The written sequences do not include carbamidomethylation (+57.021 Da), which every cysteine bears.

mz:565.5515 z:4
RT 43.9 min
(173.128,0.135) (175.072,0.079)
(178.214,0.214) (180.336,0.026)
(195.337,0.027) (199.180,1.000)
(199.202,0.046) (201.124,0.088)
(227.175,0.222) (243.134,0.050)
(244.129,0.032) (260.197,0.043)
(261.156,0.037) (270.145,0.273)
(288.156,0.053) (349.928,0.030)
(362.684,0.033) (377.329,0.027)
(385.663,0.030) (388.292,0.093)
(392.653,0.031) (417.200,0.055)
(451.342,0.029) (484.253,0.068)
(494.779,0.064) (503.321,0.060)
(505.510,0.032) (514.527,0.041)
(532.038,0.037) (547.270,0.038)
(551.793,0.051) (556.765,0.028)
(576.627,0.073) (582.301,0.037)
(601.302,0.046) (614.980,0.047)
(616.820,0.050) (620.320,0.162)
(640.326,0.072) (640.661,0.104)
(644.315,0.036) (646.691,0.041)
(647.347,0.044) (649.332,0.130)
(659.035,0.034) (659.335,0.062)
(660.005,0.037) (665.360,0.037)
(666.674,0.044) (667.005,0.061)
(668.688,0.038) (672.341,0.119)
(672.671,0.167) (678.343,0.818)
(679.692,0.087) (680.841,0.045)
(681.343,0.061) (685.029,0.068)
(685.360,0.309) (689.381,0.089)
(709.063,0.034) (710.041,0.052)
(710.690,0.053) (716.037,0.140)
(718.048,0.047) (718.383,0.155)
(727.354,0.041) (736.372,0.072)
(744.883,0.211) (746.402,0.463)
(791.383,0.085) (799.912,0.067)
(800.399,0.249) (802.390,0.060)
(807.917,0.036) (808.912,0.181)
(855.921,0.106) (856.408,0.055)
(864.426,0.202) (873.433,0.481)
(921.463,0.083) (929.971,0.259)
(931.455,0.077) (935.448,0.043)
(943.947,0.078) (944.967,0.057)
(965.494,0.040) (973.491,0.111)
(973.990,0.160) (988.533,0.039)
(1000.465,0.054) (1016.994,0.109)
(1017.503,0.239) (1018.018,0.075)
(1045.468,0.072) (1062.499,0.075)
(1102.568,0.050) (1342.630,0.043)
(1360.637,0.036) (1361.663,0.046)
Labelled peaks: a(2) at 199.180; y(17)+++ at 678.343; y(14)++ at 873.433; y(7) at 746.402; internal ISS-H2O at 270.145; y(15)++ at 929.971; y(13)-NH3++ at 800.399; y(17)++ iso1 at 1017.503; b(2) at 227.175; y(12)++ at 744.883; y(14)-H2O++ at 864.426; y(13)++ at 808.912; y(15)+++ at 620.320; y(16)++ iso1 at 973.990; y(18)+++ at 716.037; internal IS-CO at 173.128; y(16)+++ at 649.332; y(16)++ at 973.491; y(17)++ at 1016.994; y(3) at 388.292; y(6) at 689.381; internal IS at 201.124; y(15)-NH3++ at 921.463; internal SS at 175.072; y(12)-NH3++ at 736.372; y(13)-H2O++ at 799.912; y(8)++ at 494.779; y(11)++ iso1 at 681.343; y(4) at 503.321; internal SSIE at 417.200; internal ISS at 288.156; y(9)++ at 551.793; internal IE at 243.134; y(9) at 1102.568; y(11)++ at 680.841; y(2) at 260.197; y(8) at 988.533; internal DK at 244.129
Top hit: IISSIEQKEENK[GG]GGEDKLK
Chance of being right: 99%
Calculated monoisotopic mass: 2258.1754 Da
Explained intensity: 64%
Cleavages seen: 15 of 18
Taxon: Homo sapiens
Measured neutral mass: 2258.177 Da

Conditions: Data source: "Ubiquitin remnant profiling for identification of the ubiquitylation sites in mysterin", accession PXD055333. This one is from Homo sapiens. Conditions of this sample: strain: HEK293T; material: cells; genotype: mysterin wild type overexpression; extract: K-ε-GG ubiquitin remnant peptide enrichment. Cleavage enzyme: trypsin. MS/MS on Orbitrap Fusion Lumos, fragmentation by HCD.